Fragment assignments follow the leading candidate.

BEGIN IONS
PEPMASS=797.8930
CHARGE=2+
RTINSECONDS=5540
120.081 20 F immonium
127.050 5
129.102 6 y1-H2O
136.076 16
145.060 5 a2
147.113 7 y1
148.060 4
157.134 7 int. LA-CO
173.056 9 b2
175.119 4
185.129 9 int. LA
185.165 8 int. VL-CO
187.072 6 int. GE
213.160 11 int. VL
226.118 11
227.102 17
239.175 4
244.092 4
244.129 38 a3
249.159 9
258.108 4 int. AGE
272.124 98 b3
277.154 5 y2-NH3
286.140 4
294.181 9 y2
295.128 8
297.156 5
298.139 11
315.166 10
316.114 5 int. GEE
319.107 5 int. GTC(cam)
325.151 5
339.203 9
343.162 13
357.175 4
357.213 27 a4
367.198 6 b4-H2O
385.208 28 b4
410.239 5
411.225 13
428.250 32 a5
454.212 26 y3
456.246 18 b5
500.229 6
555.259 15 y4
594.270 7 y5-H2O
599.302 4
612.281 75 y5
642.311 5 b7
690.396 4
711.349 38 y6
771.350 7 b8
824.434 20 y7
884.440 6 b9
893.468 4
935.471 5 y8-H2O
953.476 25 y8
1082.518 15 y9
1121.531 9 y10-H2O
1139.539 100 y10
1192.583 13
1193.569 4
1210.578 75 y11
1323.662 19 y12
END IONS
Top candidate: N(deam)GVLAGEELVGTC(cam)FK
Confidence: 98%
Elemental formula: C69H111N17O24S; Monoisotopic mass: 1593.7709 Da; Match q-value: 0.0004; Protein's organism: Giardia intestinalis; Observed mass: 1593.771 Da

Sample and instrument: Taxon: Giardia lamblia ATCC 50803. Conditions of this sample: material: trophozoite cells; medium: TYI-S-33; strain: WB-C6; genotype: parental, metronidazole sensitive. Digestion was done with trypsin. The instrument was Q Exactive Plus, and the fragmentation method was HCD.